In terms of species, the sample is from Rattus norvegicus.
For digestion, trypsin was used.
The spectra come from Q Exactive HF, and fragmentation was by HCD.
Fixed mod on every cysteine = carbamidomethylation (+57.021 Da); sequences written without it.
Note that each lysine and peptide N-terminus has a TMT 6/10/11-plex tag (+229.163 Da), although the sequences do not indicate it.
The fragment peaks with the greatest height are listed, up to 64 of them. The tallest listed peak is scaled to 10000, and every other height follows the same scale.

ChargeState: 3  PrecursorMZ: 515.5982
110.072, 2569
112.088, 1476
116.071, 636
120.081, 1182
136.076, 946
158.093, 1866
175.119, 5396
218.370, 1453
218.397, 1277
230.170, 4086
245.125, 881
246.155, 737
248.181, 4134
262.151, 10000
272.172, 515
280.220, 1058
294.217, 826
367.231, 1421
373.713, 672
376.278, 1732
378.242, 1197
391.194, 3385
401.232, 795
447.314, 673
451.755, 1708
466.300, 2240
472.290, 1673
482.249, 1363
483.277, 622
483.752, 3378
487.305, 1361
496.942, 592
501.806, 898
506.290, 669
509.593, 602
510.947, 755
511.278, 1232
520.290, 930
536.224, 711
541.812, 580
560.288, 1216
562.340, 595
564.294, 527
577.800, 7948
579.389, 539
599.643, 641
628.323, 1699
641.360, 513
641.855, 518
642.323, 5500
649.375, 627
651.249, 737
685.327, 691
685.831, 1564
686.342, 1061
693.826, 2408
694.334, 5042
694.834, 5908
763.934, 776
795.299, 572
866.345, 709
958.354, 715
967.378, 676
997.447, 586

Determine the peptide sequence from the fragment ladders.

Neutral precursor mass: 1543.773 Da, from m/z 515.5982 at charge 3+.

The y ladder begins at 19.018 (water plus a proton) and is read from the C-terminus:
y1 175.119: +156.101 = R
y2 262.151: +87.032 = S
y3 391.194: +129.043 = E
y ion 795.299: +404.105 = a stretch of undetermined residues
y ion 958.354: +163.055 = Y
From the final y ion to the whole peptide (MH+): 586.43 = K(+229.16) with the terminal +229.16

Partial sequence: KY<gap 404.105>ESR.

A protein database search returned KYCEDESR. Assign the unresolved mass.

404.105 = C[Carbamidomethyl]ED (calculated 404.100)
Its calculated mass is 1543.771 Da, and the precursor gives 1543.773.

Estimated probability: 99%
Peaks accounted for: y2 = 262.151; b5++ = 577.800; b6++ = 642.323; y1 = 175.119; whole tag = 230.170; y3 = 391.194; y1-NH3 = 158.093; b7++ = 685.831; imm(R-NH3) = 112.088; b2-NH3++ = 367.231; b4-H2O++ = 511.278; imm(Y) = 136.076; b4++ = 520.290; y2-NH3 = 245.125; b1++ = 294.217; y7 = 958.354; parent-H2O+++ = 509.593; y6 = 795.299